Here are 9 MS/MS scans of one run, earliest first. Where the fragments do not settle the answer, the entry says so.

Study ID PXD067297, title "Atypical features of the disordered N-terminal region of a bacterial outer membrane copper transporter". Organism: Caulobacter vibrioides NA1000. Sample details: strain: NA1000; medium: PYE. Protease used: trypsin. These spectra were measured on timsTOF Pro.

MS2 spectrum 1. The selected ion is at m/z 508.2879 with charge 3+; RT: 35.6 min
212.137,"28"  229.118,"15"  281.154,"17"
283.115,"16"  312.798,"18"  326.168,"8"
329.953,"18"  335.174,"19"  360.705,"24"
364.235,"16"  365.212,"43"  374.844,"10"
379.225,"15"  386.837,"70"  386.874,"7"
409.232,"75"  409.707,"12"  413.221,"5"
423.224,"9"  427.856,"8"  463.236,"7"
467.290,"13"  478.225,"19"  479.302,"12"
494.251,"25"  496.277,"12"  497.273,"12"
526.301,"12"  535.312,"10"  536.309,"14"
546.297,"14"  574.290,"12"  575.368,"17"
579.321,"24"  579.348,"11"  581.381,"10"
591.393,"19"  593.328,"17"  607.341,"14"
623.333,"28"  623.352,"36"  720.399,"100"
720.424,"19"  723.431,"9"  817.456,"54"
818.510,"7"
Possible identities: {"IDLPPAVPPPPNAPK": 0.99}
Molecular formula: C72H115N17O19
Monoisotopic mass: 1521.8555 Da
Annotated peaks: 229.118 -> b2, 360.705 -> y7++, 409.232 -> y8++, 423.224 -> internal DLPP, 526.301 -> y5, 536.309 -> b5, 579.348 -> a6, 607.341 -> b6, 623.352 -> y6, 720.399 -> y7, 817.456 -> y8

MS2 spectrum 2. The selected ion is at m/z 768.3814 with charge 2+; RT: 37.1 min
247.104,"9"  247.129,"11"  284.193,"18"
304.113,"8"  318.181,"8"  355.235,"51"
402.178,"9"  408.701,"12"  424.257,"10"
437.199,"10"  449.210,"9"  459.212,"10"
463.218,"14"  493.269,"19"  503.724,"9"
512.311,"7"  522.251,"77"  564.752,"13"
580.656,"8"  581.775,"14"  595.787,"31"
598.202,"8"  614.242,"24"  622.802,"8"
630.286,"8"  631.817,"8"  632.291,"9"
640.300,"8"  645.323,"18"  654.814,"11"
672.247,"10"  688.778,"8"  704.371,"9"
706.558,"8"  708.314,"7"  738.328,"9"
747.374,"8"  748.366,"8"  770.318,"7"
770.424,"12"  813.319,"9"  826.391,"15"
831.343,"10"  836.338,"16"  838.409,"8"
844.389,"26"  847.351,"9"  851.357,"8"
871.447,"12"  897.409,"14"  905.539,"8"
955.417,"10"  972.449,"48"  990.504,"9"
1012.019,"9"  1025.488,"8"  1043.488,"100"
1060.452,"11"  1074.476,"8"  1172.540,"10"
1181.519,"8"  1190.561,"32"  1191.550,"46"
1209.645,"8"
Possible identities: {"VIAAC(+57.02)GNGTAGAFVVE": 0.85}
Molecular formula: C66H106N18O22S
Monoisotopic mass: 1534.7450 Da
Termini: one end was not made by the enzyme
Annotated peaks: 247.129 -> y2, 284.193 -> b3, 318.181 -> internal AFV, 355.235 -> b4, 493.269 -> y4, 826.391 -> b9-H2O, 844.389 -> b9, 897.409 -> b10-H2O, 955.417 -> b11-NH3, 972.449 -> b11, 1025.488 -> b12-H2O, 1043.488 -> b12, 1172.540 -> b13-H2O, 1181.519 -> y12, 1190.561 -> b13

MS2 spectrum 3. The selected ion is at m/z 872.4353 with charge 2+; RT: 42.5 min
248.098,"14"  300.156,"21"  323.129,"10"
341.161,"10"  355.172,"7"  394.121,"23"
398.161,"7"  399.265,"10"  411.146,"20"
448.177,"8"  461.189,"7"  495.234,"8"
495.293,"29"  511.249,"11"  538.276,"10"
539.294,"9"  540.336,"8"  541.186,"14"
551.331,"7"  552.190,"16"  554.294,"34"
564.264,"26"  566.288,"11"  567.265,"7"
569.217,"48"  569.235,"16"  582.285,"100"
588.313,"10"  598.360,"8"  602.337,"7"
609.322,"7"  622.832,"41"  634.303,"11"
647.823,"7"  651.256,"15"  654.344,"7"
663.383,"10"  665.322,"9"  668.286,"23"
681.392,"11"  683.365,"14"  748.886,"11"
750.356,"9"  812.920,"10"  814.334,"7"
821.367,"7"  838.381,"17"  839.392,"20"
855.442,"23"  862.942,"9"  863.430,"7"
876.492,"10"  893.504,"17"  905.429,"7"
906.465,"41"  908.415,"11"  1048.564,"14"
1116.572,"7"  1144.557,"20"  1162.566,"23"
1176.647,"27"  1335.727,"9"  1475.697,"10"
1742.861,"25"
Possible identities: {"ALDPNAPNIGIVSAYND": 0.90}
Molecular formula: C76H118N20O27
Monoisotopic mass: 1742.8475 Da
Termini: one end was not made by the enzyme
Annotated peaks: 300.156 -> b3, 394.121 -> y3-NH3, 411.146 -> y3, 495.293 -> internal PNIGI, 511.249 -> b5, 552.190 -> y5-NH3, 554.294 -> a6, 569.217 -> y5, 582.285 -> b6, 651.256 -> y6-NH3, 668.286 -> y6, 821.367 -> y8-NH3, 838.381 -> y8, 863.430 -> precursor-H2O++, 906.465 -> b9, 1144.557 -> y11-H2O, 1162.566 -> y11

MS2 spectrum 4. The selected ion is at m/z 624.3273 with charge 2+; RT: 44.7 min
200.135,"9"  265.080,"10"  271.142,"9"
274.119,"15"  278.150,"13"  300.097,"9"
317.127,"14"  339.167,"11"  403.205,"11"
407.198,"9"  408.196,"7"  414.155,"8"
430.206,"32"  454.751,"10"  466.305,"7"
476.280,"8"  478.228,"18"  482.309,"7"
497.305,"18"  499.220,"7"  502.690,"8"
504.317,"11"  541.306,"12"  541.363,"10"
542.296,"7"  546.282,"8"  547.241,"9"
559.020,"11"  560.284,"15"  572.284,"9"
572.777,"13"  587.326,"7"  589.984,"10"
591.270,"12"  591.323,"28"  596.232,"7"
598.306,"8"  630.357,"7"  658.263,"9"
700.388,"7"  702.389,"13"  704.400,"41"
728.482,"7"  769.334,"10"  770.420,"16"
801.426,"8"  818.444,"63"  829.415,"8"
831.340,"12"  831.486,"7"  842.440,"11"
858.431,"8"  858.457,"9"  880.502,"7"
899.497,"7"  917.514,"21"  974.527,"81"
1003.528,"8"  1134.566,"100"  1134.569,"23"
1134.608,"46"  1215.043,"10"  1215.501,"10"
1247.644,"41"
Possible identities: {"LC(+57.02)GVNLLAQ(+0.98)MK": 0.98}
Molecular formula: C53H94N14O16S2
Monoisotopic mass: 1246.6414 Da
Annotated peaks: 274.119 -> b2, 278.150 -> y2, 317.127 -> internal C(+57.02)GV, 407.198 -> y3, 430.206 -> b4, 478.228 -> y4, 591.323 -> y5, 704.400 -> y6, 770.420 -> b7, 801.426 -> y7-NH3, 818.444 -> y7, 917.514 -> y8, 974.527 -> y9, 1134.566 -> y10, 1247.644 -> precursor

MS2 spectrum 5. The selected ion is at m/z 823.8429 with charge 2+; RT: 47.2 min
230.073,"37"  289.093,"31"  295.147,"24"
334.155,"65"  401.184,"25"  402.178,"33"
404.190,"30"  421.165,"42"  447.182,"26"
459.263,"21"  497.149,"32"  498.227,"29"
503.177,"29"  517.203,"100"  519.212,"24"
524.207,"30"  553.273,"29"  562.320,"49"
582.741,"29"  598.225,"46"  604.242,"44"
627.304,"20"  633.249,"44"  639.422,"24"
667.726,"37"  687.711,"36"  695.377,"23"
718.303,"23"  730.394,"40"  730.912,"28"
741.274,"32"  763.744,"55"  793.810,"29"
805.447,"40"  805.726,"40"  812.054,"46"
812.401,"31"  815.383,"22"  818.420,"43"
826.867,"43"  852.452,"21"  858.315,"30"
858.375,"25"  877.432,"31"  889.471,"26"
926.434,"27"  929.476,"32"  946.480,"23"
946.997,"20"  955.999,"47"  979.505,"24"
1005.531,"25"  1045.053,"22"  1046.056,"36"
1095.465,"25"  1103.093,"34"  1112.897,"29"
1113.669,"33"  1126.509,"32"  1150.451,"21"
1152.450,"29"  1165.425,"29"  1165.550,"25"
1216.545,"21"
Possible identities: {"AC(+57.02)GIDPDEYQGFAFG": 0.75}
Annotated peaks: 289.093 -> b3, 402.178 -> b4, 498.227 -> y5, 517.203 -> b5, 858.315 -> b8

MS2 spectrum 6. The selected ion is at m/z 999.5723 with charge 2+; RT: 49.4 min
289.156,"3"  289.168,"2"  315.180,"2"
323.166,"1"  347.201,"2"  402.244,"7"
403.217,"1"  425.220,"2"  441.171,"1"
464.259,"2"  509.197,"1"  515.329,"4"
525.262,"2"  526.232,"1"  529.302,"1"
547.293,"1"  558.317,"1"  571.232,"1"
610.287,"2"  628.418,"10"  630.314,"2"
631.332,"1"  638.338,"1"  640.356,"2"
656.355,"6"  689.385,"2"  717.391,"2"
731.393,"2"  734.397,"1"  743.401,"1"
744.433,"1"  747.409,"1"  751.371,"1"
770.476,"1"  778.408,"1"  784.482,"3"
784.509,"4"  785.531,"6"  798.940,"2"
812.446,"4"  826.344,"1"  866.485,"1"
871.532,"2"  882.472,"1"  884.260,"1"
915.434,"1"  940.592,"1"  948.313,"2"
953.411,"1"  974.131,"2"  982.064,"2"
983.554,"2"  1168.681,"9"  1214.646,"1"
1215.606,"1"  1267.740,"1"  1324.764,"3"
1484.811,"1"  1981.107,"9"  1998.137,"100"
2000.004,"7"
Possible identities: {"LGTLSTTGVNNGVGVLIIGGR": 0.90}
Molecular formula: C86H152N26O28
Monoisotopic mass: 1997.1269 Da
Termini: one end was not made by the enzyme
Annotated peaks: 402.244 -> y4, 403.217 -> internal TLST, 515.329 -> y5, 628.418 -> y6, 656.355 -> b7-H2O, 731.393 -> b8, 784.509 -> y8, 798.940 -> y17-NH3++, 812.446 -> b9-H2O, 940.592 -> y10, 1168.681 -> y12, 1214.646 -> b13, 1267.740 -> y13, 1324.764 -> y14, 1998.137 -> precursor

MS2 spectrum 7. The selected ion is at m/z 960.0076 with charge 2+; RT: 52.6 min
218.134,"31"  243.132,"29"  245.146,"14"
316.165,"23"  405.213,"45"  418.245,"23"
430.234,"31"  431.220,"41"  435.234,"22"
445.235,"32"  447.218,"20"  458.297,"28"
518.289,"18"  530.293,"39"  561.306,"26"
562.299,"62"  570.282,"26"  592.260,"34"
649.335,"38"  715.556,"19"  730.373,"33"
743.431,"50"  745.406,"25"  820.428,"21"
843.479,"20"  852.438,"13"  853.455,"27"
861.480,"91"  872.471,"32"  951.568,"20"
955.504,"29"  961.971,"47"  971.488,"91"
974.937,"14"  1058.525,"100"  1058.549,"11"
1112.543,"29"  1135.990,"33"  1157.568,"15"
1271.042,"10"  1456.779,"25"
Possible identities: {"FAPFVSLVSPGSNAADLAR": 0.80}
Annotated peaks: 316.165 -> b3, 562.299 -> b5, 649.335 -> b6, 730.373 -> y7, 843.479 -> b8-H2O, 861.480 -> b8, 971.488 -> y10, 1058.525 -> y11, 1456.779 -> y15

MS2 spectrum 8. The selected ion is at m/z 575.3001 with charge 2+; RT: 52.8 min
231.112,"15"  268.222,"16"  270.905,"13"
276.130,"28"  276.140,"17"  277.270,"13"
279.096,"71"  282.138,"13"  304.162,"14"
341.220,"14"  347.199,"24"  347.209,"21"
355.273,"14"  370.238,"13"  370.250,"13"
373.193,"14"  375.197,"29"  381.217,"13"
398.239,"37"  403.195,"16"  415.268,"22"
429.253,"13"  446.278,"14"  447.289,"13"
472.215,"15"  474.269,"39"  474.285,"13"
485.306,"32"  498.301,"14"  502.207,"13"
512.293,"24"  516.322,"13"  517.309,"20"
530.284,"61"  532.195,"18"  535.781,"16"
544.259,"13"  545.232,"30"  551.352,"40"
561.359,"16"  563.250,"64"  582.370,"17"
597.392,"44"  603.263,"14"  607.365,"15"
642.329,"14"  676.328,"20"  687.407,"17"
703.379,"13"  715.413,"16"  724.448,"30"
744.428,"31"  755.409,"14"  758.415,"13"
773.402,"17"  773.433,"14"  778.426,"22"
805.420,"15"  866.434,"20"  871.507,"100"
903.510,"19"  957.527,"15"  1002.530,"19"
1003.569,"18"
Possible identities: {"AGFVVLQGVME": 0.99}
Molecular formula: C52H84N12O15S
Monoisotopic mass: 1148.5900 Da
Termini: one end was not made by the enzyme
Annotated peaks: 276.130 -> b3, 279.096 -> y2, 304.162 -> internal GFV, 375.197 -> b4, 398.239 -> internal VLQG, 474.269 -> b5, 545.232 -> y5-H2O, 563.250 -> y5, 676.328 -> y6, 715.413 -> b7, 755.409 -> b8-NH3, 871.507 -> b9, 1002.530 -> b10

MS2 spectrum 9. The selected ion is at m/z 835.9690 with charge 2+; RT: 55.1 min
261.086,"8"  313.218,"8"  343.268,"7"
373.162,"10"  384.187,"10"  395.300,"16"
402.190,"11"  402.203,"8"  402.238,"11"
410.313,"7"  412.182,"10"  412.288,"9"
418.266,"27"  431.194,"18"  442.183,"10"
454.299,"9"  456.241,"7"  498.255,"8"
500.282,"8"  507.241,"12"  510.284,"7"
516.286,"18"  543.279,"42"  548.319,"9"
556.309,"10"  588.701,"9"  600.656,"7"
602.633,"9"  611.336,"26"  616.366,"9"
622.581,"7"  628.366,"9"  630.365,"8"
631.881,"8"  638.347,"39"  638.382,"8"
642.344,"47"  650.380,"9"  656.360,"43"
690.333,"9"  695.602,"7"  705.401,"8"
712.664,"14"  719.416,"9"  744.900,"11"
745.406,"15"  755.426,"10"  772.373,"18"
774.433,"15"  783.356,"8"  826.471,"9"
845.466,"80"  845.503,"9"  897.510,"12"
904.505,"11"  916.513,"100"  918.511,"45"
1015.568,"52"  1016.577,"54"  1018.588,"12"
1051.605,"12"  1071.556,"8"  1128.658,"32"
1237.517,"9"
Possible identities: {"LSDGGLLVAAADVALASK": 0.90}
Molecular formula: C73H127N19O25
Monoisotopic mass: 1669.9251 Da
Termini: one end was not made by the enzyme
Annotated peaks: 412.182 -> b5-H2O, 418.266 -> y4, 543.279 -> b6, 628.366 -> a7, 638.347 -> b7-H2O, 656.360 -> b7, 755.426 -> b8, 774.433 -> y8, 826.471 -> b9, 845.466 -> y9, 897.510 -> b10, 916.513 -> y10, 1015.568 -> y11, 1016.577 -> y11 isotope, 1128.658 -> y12